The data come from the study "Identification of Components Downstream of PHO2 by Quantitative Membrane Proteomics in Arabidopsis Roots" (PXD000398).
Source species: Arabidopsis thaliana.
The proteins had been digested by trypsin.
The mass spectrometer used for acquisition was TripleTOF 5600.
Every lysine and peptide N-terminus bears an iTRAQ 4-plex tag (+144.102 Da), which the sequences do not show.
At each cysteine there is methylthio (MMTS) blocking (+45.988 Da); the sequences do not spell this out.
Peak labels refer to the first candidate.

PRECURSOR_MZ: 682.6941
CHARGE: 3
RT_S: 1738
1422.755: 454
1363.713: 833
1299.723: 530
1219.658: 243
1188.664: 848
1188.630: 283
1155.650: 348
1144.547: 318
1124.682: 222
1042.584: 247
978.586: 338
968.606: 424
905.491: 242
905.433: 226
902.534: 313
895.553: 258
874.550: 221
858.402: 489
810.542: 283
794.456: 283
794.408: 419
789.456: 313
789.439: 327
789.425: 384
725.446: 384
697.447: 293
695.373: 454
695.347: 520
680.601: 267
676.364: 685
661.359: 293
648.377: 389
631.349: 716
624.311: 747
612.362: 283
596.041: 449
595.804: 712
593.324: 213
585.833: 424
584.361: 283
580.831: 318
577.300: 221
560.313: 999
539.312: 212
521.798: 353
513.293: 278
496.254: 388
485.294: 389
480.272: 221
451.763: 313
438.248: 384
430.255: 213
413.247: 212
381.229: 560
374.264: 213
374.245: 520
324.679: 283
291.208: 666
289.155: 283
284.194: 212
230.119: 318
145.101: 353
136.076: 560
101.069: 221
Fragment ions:
- y4-CH4SO, 560.313
- b9, 1188.664
- y4, 624.311
- y5-CH4SO, 631.349
- b4, 676.364
- Imm-Y, 136.076
- y5, 695.347
- y6, 858.402
- b11, 1422.755
- b9-H2O++, 585.833
- y2, 438.248
- b5-CH4SO, 725.446
- b8-H2O++, 521.798
- b5, 789.439
- y9, 1144.547
- b6++, 451.763
- b6, 902.534
- precursor-CH4SO+++, 661.359
- b4-CH4SO, 612.362
- b3-CH4SO, 513.293
- b7-CH4SO, 895.553
- b8-H2O, 1042.584
- b7++, 480.272
- b3, 577.300
- b2, 430.255
Suggested sequence: REM[Oxidation]VILGTQYAGEM[Oxidation]K, almost certain, 99%
Modified residues: oxidation on M3 and oxidation on M14; Monoisotopic mass: 2045.0529 Da; Backbone bonds with an ion: 10 of 14; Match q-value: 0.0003; Neutral mass: 2045.060 Da; Order not shown by the fragments: R1-E2, T8-Q9, G12-E13, M14-K15